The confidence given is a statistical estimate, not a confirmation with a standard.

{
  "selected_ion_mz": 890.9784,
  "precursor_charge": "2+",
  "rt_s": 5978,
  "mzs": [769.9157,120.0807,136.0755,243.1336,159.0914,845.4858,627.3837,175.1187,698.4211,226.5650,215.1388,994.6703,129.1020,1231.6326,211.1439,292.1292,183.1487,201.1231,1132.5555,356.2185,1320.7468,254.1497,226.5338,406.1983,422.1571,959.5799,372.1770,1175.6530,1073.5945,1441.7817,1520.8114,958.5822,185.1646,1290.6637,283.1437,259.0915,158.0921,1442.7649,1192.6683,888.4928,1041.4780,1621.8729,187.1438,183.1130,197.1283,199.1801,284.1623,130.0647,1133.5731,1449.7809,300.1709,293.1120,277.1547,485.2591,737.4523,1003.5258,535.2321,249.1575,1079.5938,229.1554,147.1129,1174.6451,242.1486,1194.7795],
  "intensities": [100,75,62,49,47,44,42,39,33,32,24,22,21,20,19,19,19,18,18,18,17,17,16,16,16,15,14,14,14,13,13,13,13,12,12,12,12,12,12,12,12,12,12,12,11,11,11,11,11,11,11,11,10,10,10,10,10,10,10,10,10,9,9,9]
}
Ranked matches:
#1 EIPPIVEDAVMILGER (90%)
Mods: none
Monoisotopic mass: 1779.9441 Da
Mass error: -1.0 ppm
Matched intensity: 25%
Bonds covered: 7 of 15
Taxon: Fervidobacterium pennivorans
Explained peaks: y1-NH3 = 158.0921; y1 = 175.1187; a2 = 215.1388; b2 = 243.1336; y14++ = 769.9157; y8 = 888.4928; y9 = 1003.5258; y10 = 1132.5555; y11 = 1231.6326; y13 = 1441.7817; y14-H2O = 1520.8114

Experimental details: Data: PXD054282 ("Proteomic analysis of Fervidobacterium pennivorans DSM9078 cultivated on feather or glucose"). Sample origin: Fervidobacterium pennivorans DSM 9078. Experimental condition: strain: DSM 9078; genome: CP003260. Digested with trypsin. Data were collected on Orbitrap Exploris 480.